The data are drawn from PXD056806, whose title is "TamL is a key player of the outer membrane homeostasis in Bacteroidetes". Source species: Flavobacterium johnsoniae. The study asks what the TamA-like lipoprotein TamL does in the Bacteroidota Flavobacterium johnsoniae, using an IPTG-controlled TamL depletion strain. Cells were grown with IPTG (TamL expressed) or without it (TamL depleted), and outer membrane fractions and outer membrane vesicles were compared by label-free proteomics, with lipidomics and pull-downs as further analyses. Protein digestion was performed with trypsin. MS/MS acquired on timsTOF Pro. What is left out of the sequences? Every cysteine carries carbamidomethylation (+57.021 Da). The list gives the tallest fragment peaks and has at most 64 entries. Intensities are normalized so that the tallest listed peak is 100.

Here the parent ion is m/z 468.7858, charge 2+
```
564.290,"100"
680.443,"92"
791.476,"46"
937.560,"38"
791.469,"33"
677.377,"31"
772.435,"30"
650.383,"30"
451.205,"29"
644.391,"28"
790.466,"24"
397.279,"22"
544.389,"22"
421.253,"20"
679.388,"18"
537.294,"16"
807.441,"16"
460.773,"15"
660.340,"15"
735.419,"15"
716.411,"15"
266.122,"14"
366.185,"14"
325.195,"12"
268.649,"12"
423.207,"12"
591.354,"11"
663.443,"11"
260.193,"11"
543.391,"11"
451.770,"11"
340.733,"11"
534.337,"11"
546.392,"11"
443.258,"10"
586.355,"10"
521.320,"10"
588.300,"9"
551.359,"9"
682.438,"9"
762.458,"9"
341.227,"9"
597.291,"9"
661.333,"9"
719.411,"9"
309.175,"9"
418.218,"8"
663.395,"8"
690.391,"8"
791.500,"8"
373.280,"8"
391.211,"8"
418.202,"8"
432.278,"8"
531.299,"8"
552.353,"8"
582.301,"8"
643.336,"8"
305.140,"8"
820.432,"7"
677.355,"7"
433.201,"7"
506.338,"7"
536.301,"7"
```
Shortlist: {"GAQHGILIK": "high"}
PTMs: none | Molecular formula: C42H73N13O11 | Error: +1.9 ppm | Explained intensity: 43% | Bond coverage: 6 of 8 | Measured neutral mass: 935.557 Da | Residues whose order the peaks leave open: G1-Q3
Matched peaks:
```
564.290,"100" <b6>
680.443,"92" <y6>
791.476,"46" <y7-NH3>
937.560,"38" <unknown>
791.469,"33" <unknown>
677.377,"31" <b7>
772.435,"30" <b8-H2O>
650.383,"30" <unknown>
451.205,"29" <b5>
644.391,"28" <unknown>
790.466,"24" <b8>
397.279,"22" <internal GILI>
544.389,"22" <unknown>
421.253,"20" <internal HGIL>
679.388,"18" <unknown>
537.294,"16" <unknown>
807.441,"16" <unknown>
460.773,"15" <unknown>
660.340,"15" <b7-NH3>
735.419,"15" <unknown>
716.411,"15" <unknown>
266.122,"14" <unknown>
366.185,"14" <unknown>
325.195,"12" <unknown>
268.649,"12" <unknown>
423.207,"12" <unknown>
591.354,"11" <unknown>
663.443,"11" <unknown>
260.193,"11" <y2>
543.391,"11" <y5>
451.770,"11" <unknown>
340.733,"11" <unknown>
534.337,"11" <unknown>
546.392,"11" <unknown>
443.258,"10" <unknown>
586.355,"10" <unknown>
521.320,"10" <unknown>
588.300,"9" <unknown>
551.359,"9" <unknown>
682.438,"9" <unknown>
762.458,"9" <a8>
341.227,"9" <unknown>
597.291,"9" <unknown>
661.333,"9" <unknown>
719.411,"9" <unknown>
309.175,"9" <unknown>
418.218,"8" <unknown>
663.395,"8" <unknown>
690.391,"8" <unknown>
791.500,"8" <unknown>
373.280,"8" <y3>
391.211,"8" <unknown>
418.202,"8" <unknown>
432.278,"8" <unknown>
531.299,"8" <unknown>
552.353,"8" <unknown>
582.301,"8" <unknown>
643.336,"8" <unknown>
305.140,"8" <unknown>
820.432,"7" <unknown>
677.355,"7" <unknown>
433.201,"7" <b5-H2O>
506.338,"7" <unknown>
536.301,"7" <unknown>
```